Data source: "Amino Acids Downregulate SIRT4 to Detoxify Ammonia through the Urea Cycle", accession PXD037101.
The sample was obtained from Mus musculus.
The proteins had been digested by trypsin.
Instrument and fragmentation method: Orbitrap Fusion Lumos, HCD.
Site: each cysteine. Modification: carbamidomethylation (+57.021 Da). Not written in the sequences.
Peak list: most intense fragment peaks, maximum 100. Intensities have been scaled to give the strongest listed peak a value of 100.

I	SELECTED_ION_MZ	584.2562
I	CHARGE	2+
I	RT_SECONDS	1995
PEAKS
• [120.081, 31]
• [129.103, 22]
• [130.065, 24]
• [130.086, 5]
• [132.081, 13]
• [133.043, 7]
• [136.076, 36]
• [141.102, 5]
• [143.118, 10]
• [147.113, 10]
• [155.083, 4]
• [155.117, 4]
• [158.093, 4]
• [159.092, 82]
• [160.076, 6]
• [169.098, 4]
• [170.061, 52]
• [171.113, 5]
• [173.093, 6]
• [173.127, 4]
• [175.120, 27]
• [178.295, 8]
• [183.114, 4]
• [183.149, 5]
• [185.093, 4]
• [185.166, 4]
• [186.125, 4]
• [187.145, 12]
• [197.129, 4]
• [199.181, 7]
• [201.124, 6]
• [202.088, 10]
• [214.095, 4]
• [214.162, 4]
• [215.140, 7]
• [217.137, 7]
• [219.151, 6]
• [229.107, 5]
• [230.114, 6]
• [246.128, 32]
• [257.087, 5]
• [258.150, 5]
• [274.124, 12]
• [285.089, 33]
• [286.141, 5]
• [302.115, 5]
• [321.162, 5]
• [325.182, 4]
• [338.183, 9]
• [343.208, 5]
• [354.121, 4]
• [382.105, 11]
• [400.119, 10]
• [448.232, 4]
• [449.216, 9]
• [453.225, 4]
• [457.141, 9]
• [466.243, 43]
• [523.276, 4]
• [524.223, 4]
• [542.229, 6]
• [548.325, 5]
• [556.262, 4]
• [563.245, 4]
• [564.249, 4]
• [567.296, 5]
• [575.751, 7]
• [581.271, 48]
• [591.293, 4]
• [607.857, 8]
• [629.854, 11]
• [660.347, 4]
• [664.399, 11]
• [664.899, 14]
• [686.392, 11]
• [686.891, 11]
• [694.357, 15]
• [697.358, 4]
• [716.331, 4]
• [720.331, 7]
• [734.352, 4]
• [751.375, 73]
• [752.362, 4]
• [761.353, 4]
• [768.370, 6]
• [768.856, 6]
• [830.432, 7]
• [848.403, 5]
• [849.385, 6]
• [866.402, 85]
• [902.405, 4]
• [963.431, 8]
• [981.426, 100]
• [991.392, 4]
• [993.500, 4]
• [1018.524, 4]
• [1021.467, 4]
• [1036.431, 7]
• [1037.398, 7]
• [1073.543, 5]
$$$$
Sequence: WDDGLDQYR
ID confidence: 99%
Modified residues: none | Monoisotopic mass: 1166.4993 Da | Mass error: -1.2 ppm | Share of listed intensity explained: 48% | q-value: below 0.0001 | Measured neutral mass: 1166.498 Da | Residues whose order the peaks leave open: none
Annotated peaks:
immonium Y	136.076
int. GL-CO	143.118
y1-NH3	158.093
immonium W	159.092
int. GL	171.113
y1	175.120
int. DGL	286.141
b2	302.115
y2	338.183
y3-H2O	448.232
y3-NH3	449.216
y3	466.243
y4-NH3	564.249
p-NH3++	575.751
y4	581.271
y5	694.357
y6-NH3	734.352
y6	751.375
y7-NH3	849.385
y7	866.402
y8	981.426